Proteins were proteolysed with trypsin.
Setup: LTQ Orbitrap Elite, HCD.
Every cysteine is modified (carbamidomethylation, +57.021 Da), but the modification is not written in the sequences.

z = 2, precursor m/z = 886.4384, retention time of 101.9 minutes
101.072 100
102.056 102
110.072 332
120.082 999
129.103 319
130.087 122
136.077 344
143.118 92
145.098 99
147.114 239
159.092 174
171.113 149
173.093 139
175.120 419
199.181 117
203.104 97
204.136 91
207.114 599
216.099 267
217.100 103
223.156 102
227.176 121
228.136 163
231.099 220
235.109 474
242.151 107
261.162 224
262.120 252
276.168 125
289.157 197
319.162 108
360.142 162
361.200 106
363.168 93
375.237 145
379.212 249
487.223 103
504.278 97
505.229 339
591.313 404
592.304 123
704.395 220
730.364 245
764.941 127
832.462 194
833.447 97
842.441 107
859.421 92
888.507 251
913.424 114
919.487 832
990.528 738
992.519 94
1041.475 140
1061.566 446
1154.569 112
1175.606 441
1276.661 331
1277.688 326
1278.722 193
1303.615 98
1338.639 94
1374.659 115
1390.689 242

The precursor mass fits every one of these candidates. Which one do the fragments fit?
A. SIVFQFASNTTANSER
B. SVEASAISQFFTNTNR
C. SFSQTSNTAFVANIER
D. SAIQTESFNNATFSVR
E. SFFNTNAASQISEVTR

E. b and y ions with a match: 2 for A, 2 for B, 3 for C, 1 for D and 14 for E.

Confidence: near certain
Matched peaks: imm(F) = 120.082, y_8 = 919.487, y_9 = 990.528, a_2 = 207.114, b_2 = 235.109, y_10 = 1061.566, y_11 = 1175.606, y_1 = 175.120, y_5 = 591.313, y_12 = 1276.661, int(NT) = 216.099, int(FN) = 262.120, y_13 = 1390.689, y_6 = 704.395, y_7 = 832.462, y_3 = 375.237, y_2 = 276.168, int(QI) = 242.151, b_2-H2O = 217.100, imm(E) = 102.056, imm(Q) = 101.072, y_4 = 504.278, int(FNT) = 363.168